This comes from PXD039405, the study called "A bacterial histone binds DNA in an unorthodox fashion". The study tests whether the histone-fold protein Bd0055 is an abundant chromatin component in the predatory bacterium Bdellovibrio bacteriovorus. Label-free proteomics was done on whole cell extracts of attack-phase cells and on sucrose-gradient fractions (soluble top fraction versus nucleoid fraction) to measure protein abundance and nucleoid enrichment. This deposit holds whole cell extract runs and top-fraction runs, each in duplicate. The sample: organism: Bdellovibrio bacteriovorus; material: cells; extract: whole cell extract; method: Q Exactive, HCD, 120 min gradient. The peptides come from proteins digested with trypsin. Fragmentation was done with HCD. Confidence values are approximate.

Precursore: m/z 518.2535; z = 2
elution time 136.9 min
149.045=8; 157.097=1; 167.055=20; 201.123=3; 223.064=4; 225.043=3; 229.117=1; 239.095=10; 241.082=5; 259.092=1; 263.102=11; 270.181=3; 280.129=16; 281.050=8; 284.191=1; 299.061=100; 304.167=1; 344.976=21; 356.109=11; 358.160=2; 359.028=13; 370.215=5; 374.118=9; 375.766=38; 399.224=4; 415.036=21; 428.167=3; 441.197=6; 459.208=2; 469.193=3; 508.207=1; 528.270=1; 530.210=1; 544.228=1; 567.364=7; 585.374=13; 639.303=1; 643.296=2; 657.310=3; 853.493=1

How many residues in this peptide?
A total of 9 residues.

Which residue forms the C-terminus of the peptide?
The residue is asparagine (N).

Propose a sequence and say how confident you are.
EEDILGVFN [confident]

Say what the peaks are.
241.082 -> b2-18, 259.092 -> b2, 263.102 -> y2-17, 280.129 -> y2, 356.109 -> b3-18, 374.118 -> b3, 469.193 -> b4-18, 639.303 -> b6-18, 657.310 -> b6

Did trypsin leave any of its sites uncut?
The peptide contains none.